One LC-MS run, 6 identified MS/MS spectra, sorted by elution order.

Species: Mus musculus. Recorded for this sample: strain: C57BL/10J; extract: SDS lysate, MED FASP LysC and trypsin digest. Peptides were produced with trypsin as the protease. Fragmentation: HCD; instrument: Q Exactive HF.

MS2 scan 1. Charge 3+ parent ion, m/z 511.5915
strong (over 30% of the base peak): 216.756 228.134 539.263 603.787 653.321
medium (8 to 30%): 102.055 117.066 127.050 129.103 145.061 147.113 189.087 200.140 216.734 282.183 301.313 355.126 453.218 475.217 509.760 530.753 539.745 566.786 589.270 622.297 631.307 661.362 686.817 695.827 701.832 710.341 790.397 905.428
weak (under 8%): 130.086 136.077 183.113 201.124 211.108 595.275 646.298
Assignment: LNVEGTERGNCGRK
P(correct): 0.90
Precursor mass error: +0.1 ppm | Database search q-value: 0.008 | Taxon: Mus musculus | Residues whose order the peaks leave open: G5-R13
What each peak is: y12++ (653.321) | y10++ (539.263) | y11++ (603.787) | b2 (228.134) | y13++ (710.341) | immonium E (102.055) | y1-H2O (129.103) | a2 (200.140) | y13-NH3++ (701.832) | y1 (147.113) | y10-NH3++ (530.753) | b2-NH3 (211.108) | y11-NH3++ (595.275) | y1-NH3 (130.086)

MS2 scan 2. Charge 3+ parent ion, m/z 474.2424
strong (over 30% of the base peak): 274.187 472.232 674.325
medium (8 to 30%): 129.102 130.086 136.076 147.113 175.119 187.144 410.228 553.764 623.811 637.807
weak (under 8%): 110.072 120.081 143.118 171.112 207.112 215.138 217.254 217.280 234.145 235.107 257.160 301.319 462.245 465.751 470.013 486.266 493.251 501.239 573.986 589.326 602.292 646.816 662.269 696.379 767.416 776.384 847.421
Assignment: TRMRPWDYPAK
P(correct): 0.90
Precursor mass error: -1.9 ppm | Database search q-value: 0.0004 | Taxon: Mus musculus | Residues whose order the peaks leave open: T1-D7
What each peak is: b7++ (472.232) | y1-H2O (129.102) | immonium Y (136.076) | y1-NH3 (130.086) | b8++ (553.764) | y1 (147.113) | b10++ (637.807) | b9++ (602.292)

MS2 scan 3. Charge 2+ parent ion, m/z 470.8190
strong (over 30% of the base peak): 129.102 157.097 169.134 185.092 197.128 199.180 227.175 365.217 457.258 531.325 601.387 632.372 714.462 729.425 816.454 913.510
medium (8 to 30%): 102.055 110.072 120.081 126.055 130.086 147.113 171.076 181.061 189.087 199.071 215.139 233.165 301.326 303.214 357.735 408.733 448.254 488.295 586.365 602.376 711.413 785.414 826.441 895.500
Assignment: LILIARNK
P(correct): 0.98
Precursor mass error: +0.5 ppm | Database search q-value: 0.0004 | Taxon: Mus musculus | Residues whose order the peaks leave open: A5-N7
What each peak is: y6 (714.462) | a2 (199.180) | b2 (227.175) | y1-H2O (129.102) | y4 (488.295) | y1 (147.113) | y1-NH3 (130.086) | y6++ (357.735)
Another precursor seems to contribute: ESSPVPSPTLDRK, 3+, precursor 471.58. Ions: y2 (303.214) | y4 (531.325) | y5 (632.372) | y6 (729.425) | y7 (816.454) | y8 (913.510)

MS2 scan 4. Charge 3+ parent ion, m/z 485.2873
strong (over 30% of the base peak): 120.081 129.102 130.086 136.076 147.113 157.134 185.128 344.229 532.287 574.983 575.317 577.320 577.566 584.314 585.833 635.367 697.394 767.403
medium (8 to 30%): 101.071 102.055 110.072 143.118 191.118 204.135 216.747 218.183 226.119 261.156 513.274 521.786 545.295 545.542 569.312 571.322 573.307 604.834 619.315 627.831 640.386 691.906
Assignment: ALVPDRDVRVSVK
P(correct): 0.99
Precursor mass error: -0.8 ppm | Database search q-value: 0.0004 | Taxon: Mus musculus | Residues whose order the peaks leave open: P4-D7, V8-V12
What each peak is: y10++ (585.833) | y11++ (635.367) | a2 (157.134) | y1-H2O (129.102) | y6++ (344.229) | y1 (147.113) | y10-NH3++ (577.320) | b2 (185.128) | y1-NH3 (130.086) | b7 (767.403) | y12++ (691.906)

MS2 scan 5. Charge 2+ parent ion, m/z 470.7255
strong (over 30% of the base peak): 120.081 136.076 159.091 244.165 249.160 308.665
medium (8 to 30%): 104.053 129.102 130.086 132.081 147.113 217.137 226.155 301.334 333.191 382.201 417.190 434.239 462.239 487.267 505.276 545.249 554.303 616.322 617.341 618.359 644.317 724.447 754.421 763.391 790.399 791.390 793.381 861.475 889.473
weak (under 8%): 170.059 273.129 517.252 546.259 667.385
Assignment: FSCLDLDK
P(correct): 0.90
Precursor mass error: -0.8 ppm | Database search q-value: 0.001 | Taxon: Mus musculus | Residues whose order the peaks leave open: S2-D7
What each peak is: immonium F (120.081) | y1-H2O (129.102) | y1 (147.113) | y1-NH3 (130.086) | y7 (793.381)

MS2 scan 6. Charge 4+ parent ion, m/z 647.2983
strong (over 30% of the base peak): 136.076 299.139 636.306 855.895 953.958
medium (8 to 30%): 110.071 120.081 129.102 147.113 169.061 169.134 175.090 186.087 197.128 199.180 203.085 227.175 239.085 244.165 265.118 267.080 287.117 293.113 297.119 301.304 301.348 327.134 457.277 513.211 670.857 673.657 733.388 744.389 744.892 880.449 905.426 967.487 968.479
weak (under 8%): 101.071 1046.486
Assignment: VCYEGQPVGEFIRCLQNHPEHM
P(correct): 0.90
Precursor mass error: +1.1 ppm | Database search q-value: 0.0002 | Taxon: Mus musculus | Residues whose order the peaks leave open: V1-C2, Y3-E4, G5-Q6, G9-H18, P19-E20, H21-M22
What each peak is: immonium Y (136.076) | y16++ (953.958) | y14++ (855.895) | y16+++ (636.306) | y4 (513.211) | PV-CO internal (169.134) | YE internal (293.113) | GQ internal (186.087) | a2 (175.090) | YE-CO internal (265.118) | b2 (203.085) | immonium F (120.081) | y15++ (905.426) | y2 (287.117) | CY-CO internal (239.085) | immonium H (110.071) | CY internal (267.080) | PV internal (197.128) | immonium Q (101.071) | y18++ (1046.486)